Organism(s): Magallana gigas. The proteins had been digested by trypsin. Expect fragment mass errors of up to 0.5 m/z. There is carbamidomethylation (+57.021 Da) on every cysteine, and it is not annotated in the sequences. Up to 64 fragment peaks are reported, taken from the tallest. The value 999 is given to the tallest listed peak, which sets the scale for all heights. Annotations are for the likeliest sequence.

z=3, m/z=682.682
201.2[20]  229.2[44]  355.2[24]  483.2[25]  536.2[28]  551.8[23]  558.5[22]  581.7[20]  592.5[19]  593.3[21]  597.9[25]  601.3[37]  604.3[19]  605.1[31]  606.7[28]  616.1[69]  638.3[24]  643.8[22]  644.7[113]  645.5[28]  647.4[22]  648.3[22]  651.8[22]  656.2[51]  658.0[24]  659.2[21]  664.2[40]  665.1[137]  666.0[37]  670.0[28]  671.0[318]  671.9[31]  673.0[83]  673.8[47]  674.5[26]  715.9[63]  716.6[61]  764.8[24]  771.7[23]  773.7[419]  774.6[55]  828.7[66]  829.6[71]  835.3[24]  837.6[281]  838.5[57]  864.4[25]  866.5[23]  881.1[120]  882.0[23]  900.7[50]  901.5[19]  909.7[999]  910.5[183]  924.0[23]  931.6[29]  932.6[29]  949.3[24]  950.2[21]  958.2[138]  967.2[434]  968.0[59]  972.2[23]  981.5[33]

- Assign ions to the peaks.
  644.7: y6, 616.1: y12++, 837.6: y16++, 881.1: y17++ +S, 909.7: y18++ +G, 967.2: y19++ +D, 229.2: b2 +ID, 958.2: y19-H2O++, 355.2: b4-H2O, 773.7: y7 or y15++, 645.5: y6 isotope

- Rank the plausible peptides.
  IDGSQDTVDALSAEAANLKK 0.99

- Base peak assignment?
  The ion y18++ gives the peak at m/z 909.7; it corresponds to the last 18 residues (GSQDTVDALSAEAANLKK), charge 2+.